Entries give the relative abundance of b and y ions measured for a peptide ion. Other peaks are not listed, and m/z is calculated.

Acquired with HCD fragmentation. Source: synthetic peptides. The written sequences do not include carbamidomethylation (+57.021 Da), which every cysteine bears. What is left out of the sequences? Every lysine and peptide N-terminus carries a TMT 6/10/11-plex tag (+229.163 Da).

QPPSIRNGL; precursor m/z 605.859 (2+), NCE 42
132.102, 2 [y1]
189.123, 3 [y2]
358.229, 100 [b1]
378.722, 4 [y7++]
427.248, 3 [y8++]
454.779, 7 [b6++]
455.282, 10 [b2]
459.267, 7 [y4]
540.312, 3 [b8++]
552.334, 3 [b3]
572.352, 6 [y5]
639.366, 20 [b4]
659.383, 7 [y6]
752.450, 8 [b5]
756.436, 20 [y7]
853.489, 84 [y8]

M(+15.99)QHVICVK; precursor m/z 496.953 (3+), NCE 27
318.191, 10 [y3++]
321.665, 83 [b3++]
371.199, 100 [b4++]
374.733, 14 [y4++]
376.276, 29 [y1]
424.267, 3 [y5++]
427.741, 37 [b5++]
475.344, 31 [y2]
492.797, 2 [y6++]
505.264, 4 [b2]
507.757, 19 [b6++]
557.291, 3 [b7++]
635.375, 73 [y3]
642.323, 30 [b3]
741.392, 8 [b4]
748.459, 61 [y4]
847.527, 5 [y5]
854.476, 2 [b5]

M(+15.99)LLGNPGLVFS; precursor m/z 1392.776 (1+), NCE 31
377.206, 18 [b1]
490.290, 23 [b2]
603.374, 32 [b3]
619.345, 32 [y6]
660.395, 19 [b4]
733.388, 3 [y7]
774.438, 100 [b5]
871.491, 4 [b6]
903.493, 1 [y9]
928.512, 15 [b7]
1016.578, 2 [y10]
1041.596, 35 [b8]
1140.665, 27 [b9]
1287.733, 12 [b10]

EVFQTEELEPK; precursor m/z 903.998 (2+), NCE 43
359.213, 100 [b1]
376.276, 22 [y1]
458.281, 53 [b2]
473.328, 93 [y2]
602.371, 6 [y3]
605.350, 25 [b3]
715.455, 3 [y4]
733.408, 22 [b4]
834.456, 7 [b5]
844.498, 2 [y5]
963.498, 12 [b6]
973.540, 1 [y6]
1092.541, 13 [b7]
1205.625, 3 [b8]